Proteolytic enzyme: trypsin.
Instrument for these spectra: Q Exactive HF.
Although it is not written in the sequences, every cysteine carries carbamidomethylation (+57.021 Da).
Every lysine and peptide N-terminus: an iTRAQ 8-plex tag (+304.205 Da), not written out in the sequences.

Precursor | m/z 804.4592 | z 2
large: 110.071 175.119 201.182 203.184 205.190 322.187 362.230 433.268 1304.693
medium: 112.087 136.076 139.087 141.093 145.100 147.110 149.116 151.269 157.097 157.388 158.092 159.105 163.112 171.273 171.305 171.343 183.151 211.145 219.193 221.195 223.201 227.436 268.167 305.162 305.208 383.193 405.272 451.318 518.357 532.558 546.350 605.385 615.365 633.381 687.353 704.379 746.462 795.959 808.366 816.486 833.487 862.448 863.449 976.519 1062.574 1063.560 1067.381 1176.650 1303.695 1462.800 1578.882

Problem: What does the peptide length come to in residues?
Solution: Residue count: 13.

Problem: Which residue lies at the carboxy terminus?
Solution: It is arginine (R).

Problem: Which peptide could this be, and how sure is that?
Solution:
1. GALSISAPLGDFR | confident

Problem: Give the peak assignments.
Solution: 175.119 is y1 +R, 322.187 is y2 +F, 704.379 is y6, 862.448 is y8 +SA, 1062.574 is y10 +SI, 362.230 is b1 +G, 433.268 is b2 +A, 546.350 is b3 +L, 633.381 is b4 +S, 746.462 is b5 +I, 833.487 is b6 +S, 158.092 is y1-NH3, 305.162 is y2-NH3, 687.353 is y6-NH3, 615.365 is b4-H2O, 405.272 is a2, 518.357 is a3, 605.385 is a4, 112.087 is imm. R-NH3, 305.208 is intact tag, 863.449 is y8 M+1

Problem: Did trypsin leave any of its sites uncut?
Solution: Count: 0.

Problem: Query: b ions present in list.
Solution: b1, b2, b3, b4, b5 and b6.